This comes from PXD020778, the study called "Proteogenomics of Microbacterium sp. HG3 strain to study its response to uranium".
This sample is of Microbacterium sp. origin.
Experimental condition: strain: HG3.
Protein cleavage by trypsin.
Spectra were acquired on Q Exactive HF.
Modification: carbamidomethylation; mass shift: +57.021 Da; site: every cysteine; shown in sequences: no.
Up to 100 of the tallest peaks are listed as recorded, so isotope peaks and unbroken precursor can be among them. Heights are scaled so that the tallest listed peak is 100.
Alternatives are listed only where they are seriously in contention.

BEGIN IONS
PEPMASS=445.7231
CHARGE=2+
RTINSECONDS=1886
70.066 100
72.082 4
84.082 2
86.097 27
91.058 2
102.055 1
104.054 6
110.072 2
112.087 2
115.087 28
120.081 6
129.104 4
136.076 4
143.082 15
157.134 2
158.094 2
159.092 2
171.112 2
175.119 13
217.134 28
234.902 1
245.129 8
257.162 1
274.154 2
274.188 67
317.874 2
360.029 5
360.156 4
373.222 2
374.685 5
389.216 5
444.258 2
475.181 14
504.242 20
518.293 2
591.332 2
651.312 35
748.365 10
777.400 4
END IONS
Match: AAPFDDVR
Assignment confidence: almost certain, 99%
PTMs: none
Precursor mass error: +2.5 ppm
Matched intensity: 83%
Bonds covered: 6 of 7
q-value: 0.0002
Observed mass: 889.432 Da
Order taken from the database: none
Peak identities: [(70.066, "imm. P"), (72.082, "imm. V"), (112.087, "imm. R-NH3"), (115.087, "a2"), (120.081, "imm. F"), (143.082, "b2"), (158.094, "y1-NH3"), (175.119, "y1"), (217.134, "int(PF-CO)"), (245.129, "int(PF)"), (257.162, "y2-NH3"), (274.188, "y2"), (360.156, "int(PFD)"), (374.685, "y6^2+"), (389.216, "y3"), (475.181, "int(PFDD)"), (504.242, "y4"), (651.312, "y5"), (748.365, "y6")]